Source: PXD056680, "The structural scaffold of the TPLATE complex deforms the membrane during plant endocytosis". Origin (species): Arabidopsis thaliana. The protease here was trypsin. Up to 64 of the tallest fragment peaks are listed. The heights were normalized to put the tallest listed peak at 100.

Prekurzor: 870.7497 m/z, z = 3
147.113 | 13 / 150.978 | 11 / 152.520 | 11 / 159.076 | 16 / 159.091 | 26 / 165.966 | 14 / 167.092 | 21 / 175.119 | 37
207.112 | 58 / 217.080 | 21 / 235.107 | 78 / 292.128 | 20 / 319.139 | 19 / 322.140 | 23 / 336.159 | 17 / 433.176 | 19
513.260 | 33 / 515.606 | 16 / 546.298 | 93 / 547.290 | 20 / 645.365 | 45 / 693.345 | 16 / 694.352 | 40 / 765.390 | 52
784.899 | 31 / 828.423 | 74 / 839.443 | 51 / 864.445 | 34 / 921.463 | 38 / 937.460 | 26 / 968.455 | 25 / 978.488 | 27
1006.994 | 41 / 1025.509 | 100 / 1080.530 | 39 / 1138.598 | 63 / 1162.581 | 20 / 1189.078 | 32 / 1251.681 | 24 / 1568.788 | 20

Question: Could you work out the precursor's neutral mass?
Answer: 2609.227 Da, found by subtracting 1.00728 from the m/z and multiplying the difference by 3.

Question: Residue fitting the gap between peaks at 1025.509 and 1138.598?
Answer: Measured gap 113.089 versus residue mass 113.084: a match to leucine or isoleucine (L/I).

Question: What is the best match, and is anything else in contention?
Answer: YASEFGNWSTSELLGEH[+57.0215]VGGSAVR
Confidence: high

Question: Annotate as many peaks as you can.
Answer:
* 175.119 = y1 +R
* 546.298 = y6
* 645.365 = y7 +V
* 839.443 = y8 +H[+57.0215]
* 1025.509 = y10 +GE
* 513.260 = y10^2+
* 1138.598 = y11 +L
* 1251.681 = y12 +L
* 1568.788 = y15 +TSE
* 784.899 = y15^2+
* 828.423 = y16^2+ +S
* 921.463 = y17^2+ +W
* 978.488 = y18^2+ +N
* 1006.994 = y19^2+ +G
* 1080.530 = y20^2+ +F
* 235.107 = b2 +YA
* 322.140 = b3 +S
* 433.176 = b4-H2O
* 207.112 = a2
* 159.076 = int AS
* 217.080 = int SE
* 319.139 = int FGN
* 159.091 = imm W